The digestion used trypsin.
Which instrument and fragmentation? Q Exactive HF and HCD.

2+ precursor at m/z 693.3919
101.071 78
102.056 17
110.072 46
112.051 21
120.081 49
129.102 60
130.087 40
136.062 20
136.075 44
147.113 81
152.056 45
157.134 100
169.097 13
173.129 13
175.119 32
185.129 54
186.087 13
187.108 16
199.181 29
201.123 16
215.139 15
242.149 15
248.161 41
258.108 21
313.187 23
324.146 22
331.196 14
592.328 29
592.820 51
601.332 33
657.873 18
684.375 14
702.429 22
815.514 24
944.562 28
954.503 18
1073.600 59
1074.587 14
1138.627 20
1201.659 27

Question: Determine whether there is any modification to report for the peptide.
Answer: No reportable modification.

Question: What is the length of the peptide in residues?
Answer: 12 residues.

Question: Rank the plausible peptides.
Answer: ALQEELNRLATK, probability 0.99

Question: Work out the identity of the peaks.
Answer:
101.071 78 imm Q
102.056 17 imm E
110.072 46 ?
112.051 21 ?
120.081 49 ?
129.102 60 y1-H2O
130.087 40 y1-NH3
136.062 20 ?
136.075 44 ?
147.113 81 y1
152.056 45 ?
157.134 100 a2
169.097 13 ?
173.129 13 ?
175.119 32 ?
185.129 54 b2
186.087 13 ?
187.108 16 ?
199.181 29 ?
201.123 16 ?
215.139 15 ?
242.149 15 int LQ
248.161 41 y2
258.108 21 int QE
313.187 23 b3
324.146 22 ?
331.196 14 ?
592.328 29 y10-H2O 2+
592.820 51 y10-NH3 2+
601.332 33 y10 2+
657.873 18 y11 2+
684.375 14 ?
702.429 22 y6
815.514 24 y7
944.562 28 y8
954.503 18 b8
1073.600 59 y9
1074.587 14 ?
1138.627 20 b10
1201.659 27 y10

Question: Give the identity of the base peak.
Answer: The signal at m/z 157.134 is annotated a2: the first 2 residues (AL), charge 1+, minus CO.